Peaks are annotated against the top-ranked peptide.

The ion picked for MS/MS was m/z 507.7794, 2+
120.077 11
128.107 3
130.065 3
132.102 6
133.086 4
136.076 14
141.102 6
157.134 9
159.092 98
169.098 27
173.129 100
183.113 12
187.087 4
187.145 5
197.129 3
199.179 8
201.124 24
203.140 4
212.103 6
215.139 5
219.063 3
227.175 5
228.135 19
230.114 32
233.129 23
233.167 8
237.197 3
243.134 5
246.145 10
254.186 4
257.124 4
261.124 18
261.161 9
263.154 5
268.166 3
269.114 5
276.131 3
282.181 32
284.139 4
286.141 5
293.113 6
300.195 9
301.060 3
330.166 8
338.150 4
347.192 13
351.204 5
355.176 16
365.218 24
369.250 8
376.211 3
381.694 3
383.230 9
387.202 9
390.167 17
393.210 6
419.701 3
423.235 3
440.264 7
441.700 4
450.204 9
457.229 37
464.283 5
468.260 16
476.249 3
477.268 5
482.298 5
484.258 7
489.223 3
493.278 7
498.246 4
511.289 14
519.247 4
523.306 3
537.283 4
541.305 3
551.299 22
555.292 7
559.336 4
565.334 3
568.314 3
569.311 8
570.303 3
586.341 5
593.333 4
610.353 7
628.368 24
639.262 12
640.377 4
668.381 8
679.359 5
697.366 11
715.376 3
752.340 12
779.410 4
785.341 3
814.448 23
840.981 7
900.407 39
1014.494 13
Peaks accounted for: 159.092: Imm-W, 173.129: a2+, 183.113: b2-H2O+, 201.124: b2+, 228.135: y2-H2O+, 246.145: y2+, 282.181: PAL internal, 330.166: y3-NH3+, 347.192: y3+, 355.176: WPA internal, 383.230: PALT internal, 387.202: b3+, 468.260: IWPA internal, 484.258: b4+, 511.289: PALTQ internal, 537.283: b5-H2O+, 555.292: b5+, 610.353: y6-H2O+, 628.368: y6+, 668.381: b6+, 814.448: y7+
Top hit: SIWPALTQV, probability 0.99
Modified residues: none
Calculated monoisotopic mass: 1013.5546 Da
Mass error: -10.2 ppm
Intensity explained: 43%
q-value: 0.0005
Source protein: Zinc finger BED domain-containing protein 6 (ZBED6, P86452)
Precursor neutral mass: 1013.544 Da

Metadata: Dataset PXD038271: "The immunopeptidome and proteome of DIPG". The sample comes from Homo sapiens. These are peptides measured without any protease digest.